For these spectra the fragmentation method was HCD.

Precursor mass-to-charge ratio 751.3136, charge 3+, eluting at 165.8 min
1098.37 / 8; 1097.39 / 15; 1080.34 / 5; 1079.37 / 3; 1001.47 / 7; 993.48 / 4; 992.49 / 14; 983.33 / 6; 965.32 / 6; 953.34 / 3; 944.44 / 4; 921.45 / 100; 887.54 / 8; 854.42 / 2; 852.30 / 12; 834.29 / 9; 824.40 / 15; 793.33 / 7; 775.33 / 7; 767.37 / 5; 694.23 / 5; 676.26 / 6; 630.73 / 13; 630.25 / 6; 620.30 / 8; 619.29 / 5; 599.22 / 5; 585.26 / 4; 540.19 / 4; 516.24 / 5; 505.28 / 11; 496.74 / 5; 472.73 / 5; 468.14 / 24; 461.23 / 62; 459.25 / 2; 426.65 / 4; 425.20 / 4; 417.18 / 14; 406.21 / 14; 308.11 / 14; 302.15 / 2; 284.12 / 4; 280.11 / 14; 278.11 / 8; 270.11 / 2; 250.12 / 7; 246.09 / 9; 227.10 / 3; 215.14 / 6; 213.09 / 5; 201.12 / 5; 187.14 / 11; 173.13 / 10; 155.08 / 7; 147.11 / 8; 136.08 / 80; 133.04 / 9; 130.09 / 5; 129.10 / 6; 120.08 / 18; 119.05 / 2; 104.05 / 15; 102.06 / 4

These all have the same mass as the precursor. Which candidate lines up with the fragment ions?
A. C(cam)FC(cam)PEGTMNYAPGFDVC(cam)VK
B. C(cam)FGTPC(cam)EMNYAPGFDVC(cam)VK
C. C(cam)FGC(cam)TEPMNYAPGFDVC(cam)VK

A
For the b and y ions, the match counts are 16 for A, 14 for B and 14 for C.

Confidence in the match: 0.99
Explained peaks: 147.11 y1 +K | 406.21 y3 +C(cam)V | 505.28 y4 +V | 620.30 y5 +D | 767.37 y6 +F | 824.40 y7 +G | 921.45 y8 +P | 461.23 y8++ | 992.49 y9 +A | 496.74 y9++ | 308.11 b2 +C(cam)F | 468.14 b3 +C(cam) | 694.23 b5 +PE | 852.30 b7 +GT | 983.33 b8 +M | 1097.39 b9 +N | 129.10 y1-H2O | 130.09 y1-NH3 | 302.15 y5-NH3++ | 834.29 b7-H2O | 965.32 b8-H2O | 1079.37 b9-H2O | 1080.34 b9-NH3 | 133.04 a1 | 280.11 a2 | 155.08 int(PG) | 227.10 int(PE) | 246.09 int(MN) | 250.12 int(NY-CO) | 278.11 int(NY) | 284.12 int(PEG) | 417.18 int(PGFD) | 516.24 int(PGFDV) | 630.25 int(PEGTMN) | 102.06 imm. E | 104.05 imm. M | 120.08 imm. F | 136.08 imm. Y